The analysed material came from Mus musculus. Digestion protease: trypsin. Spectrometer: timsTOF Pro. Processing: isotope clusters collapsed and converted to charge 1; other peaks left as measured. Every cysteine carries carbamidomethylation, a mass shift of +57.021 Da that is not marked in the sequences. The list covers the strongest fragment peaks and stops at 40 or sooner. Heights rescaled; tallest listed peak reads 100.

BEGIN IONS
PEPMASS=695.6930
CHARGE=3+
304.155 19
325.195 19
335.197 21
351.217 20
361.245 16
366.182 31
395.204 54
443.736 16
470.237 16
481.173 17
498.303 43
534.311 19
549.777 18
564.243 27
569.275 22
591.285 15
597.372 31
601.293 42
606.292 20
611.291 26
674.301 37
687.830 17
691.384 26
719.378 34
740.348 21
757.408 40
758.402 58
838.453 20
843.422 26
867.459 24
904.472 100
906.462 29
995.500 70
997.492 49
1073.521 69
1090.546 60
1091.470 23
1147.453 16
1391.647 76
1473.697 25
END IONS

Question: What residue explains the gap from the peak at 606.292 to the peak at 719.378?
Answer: Gap: 113.086 | Match: leucine or isoleucine (L/I) | Residue mass: 113.084

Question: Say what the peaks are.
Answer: 361.245 [y3 +TLK]; 498.303 [y4 +H]; 597.372 [y5 +V]; 757.408 [y6 +C]; 904.472 [y7 +F]; 1090.546 [y8 +W]; 395.204 [b3 +KEH]; 606.292 [b5 +PN]; 719.378 [b6 +L]; 995.500 [b8 +FE]; 591.285 [b9 2+ +W]; 443.736 [y7-H2O 2+]; 1073.521 [y8-NH3]; 601.293 [y9-H2O 2+]; 691.384 [a6]

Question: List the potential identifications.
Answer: KEHPNLFEWFCVHTLK [0.90]

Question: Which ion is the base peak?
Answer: The peak at m/z 904.472 comes from y7, that is, the last 7 residues (FCVHTLK), charge 1+.

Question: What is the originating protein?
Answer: Protein disulfide isomerase Creld2 (Creld2, Q9CYA0), residues 108 to 123.

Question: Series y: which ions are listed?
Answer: y3, y4, y5, y6, y7 and y8.

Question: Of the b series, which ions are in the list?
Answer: b3, b5, b6, b8 and b9.